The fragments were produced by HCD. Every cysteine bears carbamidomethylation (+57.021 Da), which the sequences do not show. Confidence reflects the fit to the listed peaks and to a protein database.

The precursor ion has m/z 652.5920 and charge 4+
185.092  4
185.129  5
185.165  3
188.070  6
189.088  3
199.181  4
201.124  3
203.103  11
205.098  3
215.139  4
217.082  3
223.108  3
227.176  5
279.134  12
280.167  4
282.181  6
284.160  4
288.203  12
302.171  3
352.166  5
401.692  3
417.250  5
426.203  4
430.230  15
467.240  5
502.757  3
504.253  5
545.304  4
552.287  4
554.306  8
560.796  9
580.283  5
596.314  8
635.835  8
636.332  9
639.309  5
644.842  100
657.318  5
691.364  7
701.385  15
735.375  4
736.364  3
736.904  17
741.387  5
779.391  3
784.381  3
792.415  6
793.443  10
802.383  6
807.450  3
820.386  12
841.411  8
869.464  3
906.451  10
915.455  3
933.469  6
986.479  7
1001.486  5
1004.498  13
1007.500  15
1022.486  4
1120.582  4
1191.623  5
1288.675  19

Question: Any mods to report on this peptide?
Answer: Nope.

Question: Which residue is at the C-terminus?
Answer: Residue: arginine (R).

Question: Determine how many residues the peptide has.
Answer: A total of 25 residues.

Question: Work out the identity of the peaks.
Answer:
185.092 b2-H2O
185.129 int. LA
201.124 int. SL
203.103 b2
215.139 int. LT
282.181 int. ALP
288.203 y2
417.250 y3
430.230 y11 3+
504.253 y8 2+
552.287 y9-NH3 2+
554.306 y4
560.796 y9 2+
596.314 y10 2+
635.835 y11-H2O 2+
636.332 y11-NH3 2+
644.842 y11 2+
691.364 y5
701.385 y12 2+
736.904 y13 2+
792.415 y6
793.443 y14 2+
841.411 b10-H2O
906.451 y7
1007.500 y8
1022.486 b11
1120.582 y9
1191.623 y10
1288.675 y11

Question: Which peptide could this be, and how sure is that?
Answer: TTPSLSGAGSYLALPALTNTHHELR
Confidence: 0.99
Lower-ranked matches: none

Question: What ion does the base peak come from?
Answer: The signal at m/z 644.842 is annotated y11 2+: the last 11 residues (PALTNTHHELR), charge 2+.

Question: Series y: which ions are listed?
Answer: y2, y3, y4, y5, y6, y7, y8, y9, y10, y11, y12, y13 and y14.